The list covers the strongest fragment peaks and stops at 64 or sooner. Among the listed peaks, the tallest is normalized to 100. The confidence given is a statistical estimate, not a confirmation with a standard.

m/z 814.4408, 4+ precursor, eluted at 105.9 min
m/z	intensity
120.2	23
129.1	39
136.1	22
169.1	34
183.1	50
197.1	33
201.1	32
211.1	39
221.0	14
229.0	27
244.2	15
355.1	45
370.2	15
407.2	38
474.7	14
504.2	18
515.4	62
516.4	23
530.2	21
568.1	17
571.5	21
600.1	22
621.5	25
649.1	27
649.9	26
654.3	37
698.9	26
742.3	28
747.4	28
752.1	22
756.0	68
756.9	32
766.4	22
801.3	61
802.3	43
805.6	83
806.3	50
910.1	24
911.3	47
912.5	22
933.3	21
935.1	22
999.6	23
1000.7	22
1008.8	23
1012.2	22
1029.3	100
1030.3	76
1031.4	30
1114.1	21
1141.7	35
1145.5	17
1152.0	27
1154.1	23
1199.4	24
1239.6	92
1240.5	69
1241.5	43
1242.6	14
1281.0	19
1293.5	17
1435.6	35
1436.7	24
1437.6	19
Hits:
1) KYTHLVDVGQVGVNVPIPVPLPMFSFTGSR (firm, 99%)
Error: +0.6 ppm; Cleavages seen: 14 of 29; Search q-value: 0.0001
Annotation: 120.2 (immonium F) | 136.1 (immonium Y) | 197.1 (b3++) | 515.4 (y9++) | 530.2 (b4+) | 571.5 (b10++) | 649.1 (b12++) | 654.3 (y6+) | 698.9 (b13++) | 742.3 (b6+) | 756.0 (b14++) | 801.3 (y7+) | 805.6 (b15++) | 1008.8 (b19++) | 1029.3 (y9+) | 1030.3 (y9+ isotope) | 1114.1 (b21++) | 1199.4 (y23++) | 1239.6 (y11+) | 1435.6 (y13+) | 1436.7 (y13+ isotope)

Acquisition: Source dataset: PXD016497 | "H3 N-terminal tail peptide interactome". This one is from Xenopus laevis. Sample details: material: egg extract; extract: biotinylated H3.3 N-terminal tail peptide pull-down, streptavidin beads. The digesting enzyme was trypsin. Instrument: Orbitrap Fusion; fragmentation: HCD. Expect fragment mass errors of up to 0.5 m/z.